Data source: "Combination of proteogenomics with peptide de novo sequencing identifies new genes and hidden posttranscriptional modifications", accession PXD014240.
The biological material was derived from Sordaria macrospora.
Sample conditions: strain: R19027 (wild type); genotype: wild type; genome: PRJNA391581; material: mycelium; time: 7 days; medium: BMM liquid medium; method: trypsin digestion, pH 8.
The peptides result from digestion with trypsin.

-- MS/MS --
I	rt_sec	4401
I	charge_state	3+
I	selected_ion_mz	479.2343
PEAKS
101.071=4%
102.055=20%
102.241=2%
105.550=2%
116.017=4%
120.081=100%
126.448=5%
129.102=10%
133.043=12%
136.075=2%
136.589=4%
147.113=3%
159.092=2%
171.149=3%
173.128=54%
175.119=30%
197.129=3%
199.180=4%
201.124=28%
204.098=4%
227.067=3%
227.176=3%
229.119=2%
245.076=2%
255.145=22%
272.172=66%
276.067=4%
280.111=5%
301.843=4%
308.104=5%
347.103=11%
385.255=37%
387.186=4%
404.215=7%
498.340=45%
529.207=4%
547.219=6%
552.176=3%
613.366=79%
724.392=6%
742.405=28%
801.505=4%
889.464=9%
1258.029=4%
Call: TVADC(cam)FEDLIPR
Posterior probability: 0.99
Could also be: none
Modifications: carbamidomethylation on C5
Mass error: -0.2 ppm
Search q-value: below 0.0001
Species: Sordaria macrospora
Peak assignments:
immonium E 102.055
immonium F 120.081
immonium C(cam) 133.043
y2++ 136.589
a2 173.128
y1 175.119
int LI-CO 199.180
b2 201.124
int ED-H2O 227.067
int LI 227.176
int DL 229.119
int ED 245.076
y2-NH3 255.145
y2 272.172
int DC(cam) 276.067
int C(cam)F-CO 280.111
int C(cam)F 308.104
int ADC(cam) 347.103
y3 385.255
b4 387.186
y4 498.340
b5-H2O 529.207
b5 547.219
int DC(cam)FE 552.176
y5 613.366
y6-H2O 724.392
y6 742.405